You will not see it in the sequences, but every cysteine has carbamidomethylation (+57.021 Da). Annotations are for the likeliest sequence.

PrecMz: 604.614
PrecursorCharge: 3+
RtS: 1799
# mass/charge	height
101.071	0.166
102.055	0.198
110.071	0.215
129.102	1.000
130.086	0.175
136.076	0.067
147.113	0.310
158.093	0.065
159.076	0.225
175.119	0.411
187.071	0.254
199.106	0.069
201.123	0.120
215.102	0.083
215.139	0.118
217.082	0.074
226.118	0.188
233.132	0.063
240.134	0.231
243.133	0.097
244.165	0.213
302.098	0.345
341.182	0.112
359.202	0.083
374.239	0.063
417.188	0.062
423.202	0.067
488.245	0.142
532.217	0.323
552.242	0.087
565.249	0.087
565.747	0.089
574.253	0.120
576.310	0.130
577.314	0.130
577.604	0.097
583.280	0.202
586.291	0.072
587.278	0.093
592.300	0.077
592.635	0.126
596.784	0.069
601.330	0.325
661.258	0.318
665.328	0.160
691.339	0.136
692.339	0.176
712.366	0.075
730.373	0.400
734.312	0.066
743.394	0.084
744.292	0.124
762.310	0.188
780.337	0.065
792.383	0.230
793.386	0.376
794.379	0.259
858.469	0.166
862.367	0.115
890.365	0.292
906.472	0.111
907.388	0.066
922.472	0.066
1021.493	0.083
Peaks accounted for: 175.119 -> y(1); 423.202 -> y(3); 552.242 -> y(4); 665.328 -> y(5); 794.379 -> y(6); 922.472 -> y(7); 417.188 -> b(3); 532.217 -> b(4); 661.258 -> b(5); 762.310 -> b(6); 890.365 -> b(7); 574.253 -> b(9)++; 158.093 -> y(1)-NH3; 359.202 -> y(3)-CH4SO; 488.245 -> y(4)-CH4SO; 601.330 -> y(5)-CH4SO; 730.373 -> y(6)-CH4SO; 858.469 -> y(7)-CH4SO; 744.292 -> b(6)-H2O; 565.249 -> b(9)-H2O++; 565.747 -> b(9)-NH3++; 734.312 -> a(6); 862.367 -> a(7); 583.280 -> p-CH4SO+++; 101.071 -> imm Q; 102.055 -> imm E
Top candidate: RMEDETQKELETM(ox)R
Confidence: almost certain, 99%
Calculated monoisotopic mass: 1810.8189 Da
Backbone bonds with an ion: 10 of 13
Organism: Homo sapiens
Residues whose order the peaks leave open: R1-E3, T12-M13
Probably mixed in: DADLTDTAQTR/2 at m/z 603.78, with 187.071 -> b(2); 302.098 -> b(3); 576.310 -> y(5); 691.339 -> y(6); 792.383 -> y(7)

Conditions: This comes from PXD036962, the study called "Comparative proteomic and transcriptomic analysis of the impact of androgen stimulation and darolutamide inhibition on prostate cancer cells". The analysed material came from Homo sapiens. Experimental condition: strain: VCaP; material: prostate cancer cell line. Digestion was done with trypsin. The instrument in this experiment was Q Exactive Plus; ions were fragmented by HCD.